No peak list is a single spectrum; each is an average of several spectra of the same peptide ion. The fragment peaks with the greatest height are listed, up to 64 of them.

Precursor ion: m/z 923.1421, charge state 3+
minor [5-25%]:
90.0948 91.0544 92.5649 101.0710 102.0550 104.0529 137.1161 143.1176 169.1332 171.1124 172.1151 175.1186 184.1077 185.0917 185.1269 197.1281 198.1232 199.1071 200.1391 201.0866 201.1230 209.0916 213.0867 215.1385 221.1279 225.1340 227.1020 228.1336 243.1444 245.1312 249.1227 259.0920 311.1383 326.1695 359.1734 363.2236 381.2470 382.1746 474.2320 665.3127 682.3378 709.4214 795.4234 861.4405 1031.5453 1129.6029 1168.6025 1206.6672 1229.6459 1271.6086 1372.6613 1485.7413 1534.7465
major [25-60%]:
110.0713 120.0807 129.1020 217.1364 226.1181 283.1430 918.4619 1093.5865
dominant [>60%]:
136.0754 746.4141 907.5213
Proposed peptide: MLNKPVEELN[Deamidated]IITCHLGN[Deamidated]GGSVSAIR
Confidence: 70%
Could also be: MLN[Deamidated]KPVEELNIITCHLGN[Deamidated]GGSVSAIR - 20%
Same sequence; the site is what is uncertain.
Protein: Acetate kinase (ackA, P0A6A3); Position in protein: 196-221; Protein's organism: Escherichia coli
Peak identities under the best match:
175.12,y(1)
746.41,y(8)
861.44,y(9)
918.46,y(10)
1031.55,y(11)
1168.60,y(12)
1271.61,y(13)
1372.66,y(14)
1485.74,y(15)
245.13,b(2)
359.17,b(3)
217.14,a(2)
326.17,internal PVE
102.06,Imm-E
104.05,Imm-M
110.07,Imm-H

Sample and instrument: The biological source of the sample is Escherichia coli. Dissociation method: HCD.